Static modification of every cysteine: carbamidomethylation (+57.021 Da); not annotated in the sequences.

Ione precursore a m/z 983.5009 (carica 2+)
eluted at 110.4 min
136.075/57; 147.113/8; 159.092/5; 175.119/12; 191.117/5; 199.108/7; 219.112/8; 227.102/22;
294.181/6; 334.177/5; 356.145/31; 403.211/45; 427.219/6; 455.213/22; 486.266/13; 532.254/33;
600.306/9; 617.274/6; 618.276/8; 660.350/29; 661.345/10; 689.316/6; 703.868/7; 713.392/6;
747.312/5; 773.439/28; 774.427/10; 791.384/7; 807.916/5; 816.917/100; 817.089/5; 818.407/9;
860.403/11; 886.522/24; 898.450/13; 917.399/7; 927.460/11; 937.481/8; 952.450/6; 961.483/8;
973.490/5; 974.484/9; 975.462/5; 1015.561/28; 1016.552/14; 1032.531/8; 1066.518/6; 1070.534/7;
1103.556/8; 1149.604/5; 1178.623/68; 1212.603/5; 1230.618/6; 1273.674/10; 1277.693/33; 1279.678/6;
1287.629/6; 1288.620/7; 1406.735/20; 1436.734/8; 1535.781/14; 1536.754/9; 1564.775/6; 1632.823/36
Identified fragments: Y immonium = 136.075 | y1 = 175.119 | int(PE-28) = 199.108 | int(PE) = 227.102 | b3 = 334.177 | int(PEE) = 356.145 | y3 = 403.211 | int(PEEV) = 455.213 | y4 = 532.254 | int(PEEVY) = 618.276 | y5 = 660.350 | b6 = 689.316 | y11(2+) = 703.868 | y6 = 773.439 | y13-18(2+) = 807.916 | y13(2+) = 816.917 | y7 = 886.522 | y14(2+) = 898.450 | precursor-18(2+) = 974.484 | y8 = 1015.561 | y9 = 1178.623 | y10 = 1277.693 | y11 = 1406.735 | y12 = 1535.781 | y13 = 1632.823
Putative peptide: LGYPEEVYELLKEPMR
Chance of being right: 0.99
Modifications: none; Elemental formula: C90H140N20O27S; Species: Bacillus atrophaeus; Measured neutral mass: 1964.987 Da

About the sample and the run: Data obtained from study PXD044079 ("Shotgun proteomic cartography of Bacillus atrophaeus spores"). Organism(s): Bacillus atrophaeus ATCC 9372. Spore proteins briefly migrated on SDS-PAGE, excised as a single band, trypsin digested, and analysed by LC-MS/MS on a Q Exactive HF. Recorded for this sample: strain: ATCC 9372; material: spores; extract: SDS-PAGE single band, trypsin digest. Digestion protease: trypsin. Note that the instrument was Q Exactive HF.